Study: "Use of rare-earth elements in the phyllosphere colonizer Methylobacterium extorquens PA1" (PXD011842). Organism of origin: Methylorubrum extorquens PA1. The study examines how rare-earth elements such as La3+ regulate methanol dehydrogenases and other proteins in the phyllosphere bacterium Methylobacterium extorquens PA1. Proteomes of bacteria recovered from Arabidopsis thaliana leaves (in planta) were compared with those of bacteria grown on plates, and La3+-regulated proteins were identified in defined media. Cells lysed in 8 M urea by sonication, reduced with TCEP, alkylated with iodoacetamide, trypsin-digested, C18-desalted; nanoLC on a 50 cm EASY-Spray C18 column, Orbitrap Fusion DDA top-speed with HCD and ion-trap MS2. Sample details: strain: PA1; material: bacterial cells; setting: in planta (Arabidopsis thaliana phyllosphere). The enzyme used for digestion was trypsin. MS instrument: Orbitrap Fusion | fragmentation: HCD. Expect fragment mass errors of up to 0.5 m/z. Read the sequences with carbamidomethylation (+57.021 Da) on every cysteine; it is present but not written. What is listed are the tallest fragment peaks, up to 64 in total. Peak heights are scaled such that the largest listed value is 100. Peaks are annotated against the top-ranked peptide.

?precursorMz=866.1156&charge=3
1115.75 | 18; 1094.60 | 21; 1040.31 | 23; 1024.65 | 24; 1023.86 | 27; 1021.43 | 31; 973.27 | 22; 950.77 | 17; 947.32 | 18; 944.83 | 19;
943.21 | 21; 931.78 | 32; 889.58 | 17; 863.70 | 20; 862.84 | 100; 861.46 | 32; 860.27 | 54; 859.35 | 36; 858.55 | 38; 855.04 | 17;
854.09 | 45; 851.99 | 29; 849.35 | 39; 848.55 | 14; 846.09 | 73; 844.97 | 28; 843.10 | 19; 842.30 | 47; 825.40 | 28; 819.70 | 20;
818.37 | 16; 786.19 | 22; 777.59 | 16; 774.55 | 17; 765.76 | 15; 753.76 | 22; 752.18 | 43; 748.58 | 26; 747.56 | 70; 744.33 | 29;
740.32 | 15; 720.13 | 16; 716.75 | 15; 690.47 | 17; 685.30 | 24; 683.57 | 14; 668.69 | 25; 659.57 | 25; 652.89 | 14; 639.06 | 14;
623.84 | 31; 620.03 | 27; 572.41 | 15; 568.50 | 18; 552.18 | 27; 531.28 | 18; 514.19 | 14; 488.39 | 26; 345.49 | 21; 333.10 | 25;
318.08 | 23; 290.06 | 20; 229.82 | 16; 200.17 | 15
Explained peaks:
690.47 y5
747.56 y6 +G
1023.86 y8 +YL
1094.60 y9 +A
818.37 b7
931.78 b8 +I
716.75 b13^2
752.18 b14^2 +A
748.58 y6 iso1
Candidate peptides:
#1 MWGDKTVIGDVTQAAYLGPFLWK 99%
Mass error: +2.1 ppm | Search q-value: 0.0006 | Precursor neutral mass: 2595.325 Da | Order not shown by the fragments: M1-V7, G9-Q13, Y16-L17, P19-K23